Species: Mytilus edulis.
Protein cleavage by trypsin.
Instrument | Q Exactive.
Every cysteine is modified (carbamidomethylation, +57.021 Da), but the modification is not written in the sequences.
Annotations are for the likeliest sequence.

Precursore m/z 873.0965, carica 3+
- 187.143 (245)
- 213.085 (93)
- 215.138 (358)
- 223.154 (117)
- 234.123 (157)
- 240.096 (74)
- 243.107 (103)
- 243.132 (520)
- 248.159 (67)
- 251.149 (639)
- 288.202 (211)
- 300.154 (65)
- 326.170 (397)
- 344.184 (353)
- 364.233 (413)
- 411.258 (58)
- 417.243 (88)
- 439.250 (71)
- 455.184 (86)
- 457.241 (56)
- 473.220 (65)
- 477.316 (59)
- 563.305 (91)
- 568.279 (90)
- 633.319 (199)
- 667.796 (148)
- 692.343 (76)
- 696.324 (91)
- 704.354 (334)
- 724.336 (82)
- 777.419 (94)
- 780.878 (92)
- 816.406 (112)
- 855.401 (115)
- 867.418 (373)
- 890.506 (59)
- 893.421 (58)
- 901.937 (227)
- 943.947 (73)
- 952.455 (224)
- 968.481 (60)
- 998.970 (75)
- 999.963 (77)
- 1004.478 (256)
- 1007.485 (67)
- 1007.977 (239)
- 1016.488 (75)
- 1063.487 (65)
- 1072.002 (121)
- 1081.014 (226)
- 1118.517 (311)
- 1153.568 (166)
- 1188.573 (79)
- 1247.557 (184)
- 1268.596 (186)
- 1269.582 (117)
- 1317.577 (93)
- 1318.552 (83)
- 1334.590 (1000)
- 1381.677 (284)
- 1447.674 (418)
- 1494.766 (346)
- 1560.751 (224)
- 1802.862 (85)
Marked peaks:
y2 +IR 288.20
y3 +E 417.24
y5 +SE 633.32
y6 +A 704.35
y7 +Y 867.42
y8 +H 1004.48
y9 +N 1118.52
y10 +E 1247.56
y11 +S 1334.59
y11(2+) 667.80
y12 +I 1447.67
y12(2+) 724.34
y13 +L 1560.75
y13(2+) 780.88
y16 +GGQ 1802.86
y16(2+) 901.94
y17(2+) +T 952.46
y18(2+) +Q 1016.49
y19(2+) +E 1081.01
b2 +IE 243.13
b3 +T 344.18
y11-NH3 1317.58
y16-NH3(2+) 893.42
y17-NH3(2+) 943.95
y18-H2O(2+) 1007.49
y18-NH3(2+) 1007.98
y19-H2O(2+) 1072.00
b3-H2O 326.17
b4-H2O 439.25
b8-NH3 855.40
b11-NH3 1153.57
a2 215.14
int. GGQ 243.11
int. ETIE 473.22
What it could be: {"IETIEQTGGQLISENHYASEEIR": 0.99}
Modifications: none
Elemental formula: C111H177N31O42
Calculated mass: 2616.2667 Da
Matched intensity: 65%
Cleavages seen: 17 of 22
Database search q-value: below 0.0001
From protein: SPTA (MEDL_68691, A0A8S3VPY6)
Taxon: Mytilus edulis
Probably mixed in: IHLLDGQLYETDVTK [z=2] - y2 248.16, b2 251.15, b3 364.23, b4 477.32, y5 563.31, y6 692.34, b7 777.42, b8 890.51, y11 1268.60, y12 1381.68, y13 1494.77